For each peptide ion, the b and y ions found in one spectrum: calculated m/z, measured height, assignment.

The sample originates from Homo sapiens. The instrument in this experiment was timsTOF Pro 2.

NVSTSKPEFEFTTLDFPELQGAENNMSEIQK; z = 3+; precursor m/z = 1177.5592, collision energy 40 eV
388.255 62 y3
617.325 42 b6
735.371 100 y6
849.413 68 y7
922.441 78 b16++
1035.489 44 b18++
1092.031 54 b19++
1156.060 75 b20++

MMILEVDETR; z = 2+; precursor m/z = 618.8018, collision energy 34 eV
263.088 24 b2
276.167 26 y2
376.172 31 b3
405.209 26 y3
489.256 5 b4
520.236 40 y4
618.299 41 b5
619.305 59 y5
717.367 34 b6
748.347 100 y6
861.431 33 y7
974.515 40 y8
1105.556 25 y9

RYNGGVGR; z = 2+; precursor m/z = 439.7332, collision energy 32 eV
232.140 100 y2
388.230 66 y4
434.215 25 b3
491.236 69 b4
548.258 44 b5
559.295 85 y6
704.347 44 b7
722.358 50 y7

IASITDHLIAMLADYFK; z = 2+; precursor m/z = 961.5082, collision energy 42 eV
385.245 95 b4
457.245 15 y3
572.271 12 y4
601.319 49 b6
756.393 62 y6
958.470 78 y8
1071.554 100 y9
1166.624 38 b11
1184.638 12 y10

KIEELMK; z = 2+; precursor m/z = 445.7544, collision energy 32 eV
242.186 16 b2
278.153 100 y2
391.237 72 y3
500.271 41 b4
520.280 58 y4
613.356 45 b5
649.323 93 y5
762.407 26 y6

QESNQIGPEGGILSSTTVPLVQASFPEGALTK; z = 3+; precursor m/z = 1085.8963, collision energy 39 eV
700.326 55 b6
715.398 70 y7
729.404 84 y14++
862.467 34 y8
949.499 58 y9
983.443 40 b9
1148.595 15 y11
1323.654 100 b13
1457.800 49 y14

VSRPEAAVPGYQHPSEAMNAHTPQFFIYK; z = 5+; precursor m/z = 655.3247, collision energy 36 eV
310.176 19 y2
423.260 38 y3
569.304 100 b5
570.329 32 y4
590.811 78 y9++
640.341 33 b6
711.378 92 b7
717.397 52 y5
748.871 69 y12++
784.390 60 y13++
810.447 37 b8
892.427 58 y15++
940.954 39 y16++
942.508 23 y7
1043.556 35 y8
1180.615 44 y9
1214.577 14 b23++

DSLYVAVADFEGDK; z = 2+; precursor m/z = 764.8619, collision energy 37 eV
316.150 100 b3
319.161 61 y3
479.214 48 b4
578.282 39 b5
595.272 63 y5
649.319 62 b6
710.299 59 y6
748.388 41 b7
781.336 67 y7
880.405 83 y8
951.442 39 y9
1050.510 70 y10
1213.573 23 y11
1326.658 55 y12
1413.690 28 y13

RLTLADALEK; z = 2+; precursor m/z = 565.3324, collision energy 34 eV
276.155 100 y2
460.277 27 y4
484.324 44 b4
555.361 42 b5
670.388 52 b6
741.425 20 b7
854.509 84 b8
860.472 66 y8
983.552 31 b9

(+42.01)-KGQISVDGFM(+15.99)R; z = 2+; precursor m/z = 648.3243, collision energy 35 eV
356.193 11 b3
526.244 89 y4
827.372 100 y7
827.426 55 b8
940.456 70 y8
1068.514 63 y9

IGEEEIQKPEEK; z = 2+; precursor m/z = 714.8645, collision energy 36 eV
276.155 70 y2
300.155 81 b3
405.198 100 y3
429.198 63 b4
502.251 27 y4
558.241 98 b5
630.346 62 y5
671.325 63 b6
758.404 37 y6
799.383 49 b7
871.488 48 y7
927.478 20 b8
1000.531 43 y8
1129.573 26 y9
1153.573 55 b10
1258.616 62 y10
1315.638 45 y11

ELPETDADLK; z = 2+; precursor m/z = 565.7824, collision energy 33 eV
243.134 81 b2
260.197 95 y2
446.261 25 y4
469.229 65 b4
662.336 48 y6
791.378 100 y7
888.431 41 y8

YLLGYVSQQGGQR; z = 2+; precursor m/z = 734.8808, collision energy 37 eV
277.155 58 b2
303.178 96 y2
360.199 92 y3
390.239 25 b3
417.220 80 y4
545.279 74 y5
610.324 71 b5
673.338 82 y6
709.392 44 b6
760.370 97 y7
859.438 60 y8
924.483 53 b8
1022.501 32 y9
1079.523 100 y10
1109.563 47 b10
1166.584 45 b11
1192.607 74 y11

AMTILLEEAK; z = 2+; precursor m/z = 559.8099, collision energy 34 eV
347.193 31 y3
476.235 35 y4
589.319 61 y5
702.403 100 y6
815.487 39 y7
916.535 53 y8